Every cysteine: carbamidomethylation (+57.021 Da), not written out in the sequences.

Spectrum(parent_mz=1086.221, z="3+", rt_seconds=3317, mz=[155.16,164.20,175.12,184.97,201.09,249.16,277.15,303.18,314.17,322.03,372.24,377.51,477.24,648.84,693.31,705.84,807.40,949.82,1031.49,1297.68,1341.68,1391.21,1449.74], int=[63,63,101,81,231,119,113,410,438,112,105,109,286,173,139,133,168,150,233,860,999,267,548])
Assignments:
y23^2+	1297.68
y12	1449.74
b3	314.17
y2	303.18
b4	477.24
y8	1031.49
b2	201.09
y6	807.40
y1	175.12
Plausible peptides:
* AELYVSFGGLLMLLQGDPAHISHFELDQR [90%]
Modified residues: none
Monoisotopic mass: 3255.6387 Da
Explained intensity: 55%
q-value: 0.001
Measured neutral mass: 3255.641 Da

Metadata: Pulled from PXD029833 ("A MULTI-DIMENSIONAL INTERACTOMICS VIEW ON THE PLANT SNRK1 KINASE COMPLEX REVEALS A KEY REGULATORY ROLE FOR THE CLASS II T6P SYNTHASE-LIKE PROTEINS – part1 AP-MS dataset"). Organism(s): Arabidopsis thaliana. Proteolysis: trypsin.